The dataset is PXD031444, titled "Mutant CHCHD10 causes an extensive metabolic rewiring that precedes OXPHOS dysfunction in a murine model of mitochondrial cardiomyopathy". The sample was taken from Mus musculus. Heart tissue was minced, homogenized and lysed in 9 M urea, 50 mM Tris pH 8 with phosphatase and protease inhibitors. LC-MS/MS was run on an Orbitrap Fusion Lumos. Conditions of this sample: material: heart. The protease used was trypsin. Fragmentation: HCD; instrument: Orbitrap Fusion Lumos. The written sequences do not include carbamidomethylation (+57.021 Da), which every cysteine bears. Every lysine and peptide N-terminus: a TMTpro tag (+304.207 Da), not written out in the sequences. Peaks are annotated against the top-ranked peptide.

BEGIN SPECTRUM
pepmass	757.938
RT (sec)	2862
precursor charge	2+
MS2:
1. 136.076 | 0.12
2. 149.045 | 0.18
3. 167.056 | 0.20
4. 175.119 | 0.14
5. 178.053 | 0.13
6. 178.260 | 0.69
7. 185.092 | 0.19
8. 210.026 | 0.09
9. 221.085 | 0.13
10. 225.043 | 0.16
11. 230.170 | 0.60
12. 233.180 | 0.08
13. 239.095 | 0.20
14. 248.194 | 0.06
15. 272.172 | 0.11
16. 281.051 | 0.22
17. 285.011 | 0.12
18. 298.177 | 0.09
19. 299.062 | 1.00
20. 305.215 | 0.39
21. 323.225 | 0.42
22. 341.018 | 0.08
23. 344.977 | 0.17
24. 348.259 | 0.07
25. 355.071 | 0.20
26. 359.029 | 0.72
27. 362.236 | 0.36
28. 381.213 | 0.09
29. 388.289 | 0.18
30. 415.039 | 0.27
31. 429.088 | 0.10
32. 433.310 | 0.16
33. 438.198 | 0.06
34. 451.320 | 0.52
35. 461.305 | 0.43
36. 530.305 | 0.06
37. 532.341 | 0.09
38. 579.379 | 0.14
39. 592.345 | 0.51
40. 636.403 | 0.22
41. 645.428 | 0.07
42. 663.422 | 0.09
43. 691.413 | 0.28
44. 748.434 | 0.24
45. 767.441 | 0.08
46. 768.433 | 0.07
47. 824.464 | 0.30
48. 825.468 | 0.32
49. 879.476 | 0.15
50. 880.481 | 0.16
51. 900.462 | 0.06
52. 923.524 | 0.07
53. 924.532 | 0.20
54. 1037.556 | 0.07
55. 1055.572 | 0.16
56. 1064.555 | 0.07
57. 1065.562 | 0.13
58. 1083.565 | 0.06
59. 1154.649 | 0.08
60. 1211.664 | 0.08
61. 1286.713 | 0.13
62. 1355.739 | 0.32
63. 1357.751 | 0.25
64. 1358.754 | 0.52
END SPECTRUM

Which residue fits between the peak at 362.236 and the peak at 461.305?
Gap of 99.069 observed, consistent with residue mass 99.068 for valine (V).

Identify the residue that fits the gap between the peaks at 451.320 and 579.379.
Subtraction gives 128.059, which matches the residue mass of glutamine (Q) (128.059).

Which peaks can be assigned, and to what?
451.32	y1 +K
579.38	y2 +Q
636.40	y3 +G
767.44	y4 +M
824.46	y5 +G
923.52	y6 +V
362.24	b1 +G
461.31	b2 +V
592.35	b3 +M
691.41	b4 +V
748.43	b5 +G
879.48	b6 +M
1064.56	b8 +GQ
433.31	a2
663.42	a4
305.22	tag ion
825.47	y5 M+1
880.48	b6 M+1

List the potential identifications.
GVMVGMGQK - 0.99

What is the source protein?
Actin, cytoplasmic 2 (Actg1, P63260), residues 42 to 50; number of other genes with the same peptide: 7.

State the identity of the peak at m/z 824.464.
The identity of the m/z 824.464 peak is y5: the last 5 residues (GMGQK), charge 1+.